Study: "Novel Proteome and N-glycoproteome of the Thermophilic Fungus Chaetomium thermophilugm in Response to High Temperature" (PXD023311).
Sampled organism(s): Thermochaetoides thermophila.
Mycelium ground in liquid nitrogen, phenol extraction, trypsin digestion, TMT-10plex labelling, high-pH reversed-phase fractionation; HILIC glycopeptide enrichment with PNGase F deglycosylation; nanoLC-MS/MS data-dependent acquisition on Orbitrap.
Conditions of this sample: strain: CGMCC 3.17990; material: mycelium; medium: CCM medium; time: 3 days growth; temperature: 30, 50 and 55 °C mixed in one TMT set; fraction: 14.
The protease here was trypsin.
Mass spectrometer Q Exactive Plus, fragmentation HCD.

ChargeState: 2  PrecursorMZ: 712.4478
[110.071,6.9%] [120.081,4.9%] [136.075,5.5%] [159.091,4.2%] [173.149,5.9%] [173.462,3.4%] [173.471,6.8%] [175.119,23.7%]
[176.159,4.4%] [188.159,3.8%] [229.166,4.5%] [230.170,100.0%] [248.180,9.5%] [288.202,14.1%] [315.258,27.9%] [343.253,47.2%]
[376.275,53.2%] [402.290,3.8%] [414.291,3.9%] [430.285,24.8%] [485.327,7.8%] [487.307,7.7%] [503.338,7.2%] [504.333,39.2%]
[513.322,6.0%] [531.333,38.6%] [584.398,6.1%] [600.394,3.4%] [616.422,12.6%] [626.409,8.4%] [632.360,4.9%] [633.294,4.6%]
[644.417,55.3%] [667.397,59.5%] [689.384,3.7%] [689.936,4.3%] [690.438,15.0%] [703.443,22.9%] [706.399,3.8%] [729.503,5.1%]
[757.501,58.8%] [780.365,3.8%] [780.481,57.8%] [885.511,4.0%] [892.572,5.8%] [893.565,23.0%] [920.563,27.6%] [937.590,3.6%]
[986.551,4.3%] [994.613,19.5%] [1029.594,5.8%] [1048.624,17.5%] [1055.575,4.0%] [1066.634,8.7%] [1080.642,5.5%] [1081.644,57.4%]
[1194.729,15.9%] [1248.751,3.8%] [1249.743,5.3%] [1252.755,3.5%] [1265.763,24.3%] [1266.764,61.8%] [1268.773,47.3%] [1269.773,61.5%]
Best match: [+229.1629]-LSTILYQK[+229.1629]
Certainty: 99%
Close rivals: nothing close
Modified residues: a TMT 6/10/11-plex tag on the N-terminus and a TMT 6/10/11-plex tag on K8
Calculated mass: 1422.8852 Da
Error: -2.9 ppm
Matched intensity: 66%
Backbone bonds with an ion: 7 of 7
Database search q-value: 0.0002
Source protein: Putative proteasome protein (CTHT_0010260, G0S0J7)
Location: 133-140
Observed mass: 1422.881 Da
Marked peaks:
230.170  whole tag
667.397  y3
757.501  b5
780.481  y4
1081.644  y7
644.417  b4
376.275  y1
343.253  b1
504.333  y2
531.333  b3
315.258  a1
920.563  b6
430.285  b2
893.565  y5
703.443  p-H2O^2
994.613  y6
1048.624  b7
616.422  a4
626.409  b4-H2O
487.307  y2-NH3
503.338  a3
513.322  b3-H2O
892.572  a6
136.075  imm. Y
729.503  a5
402.290  a2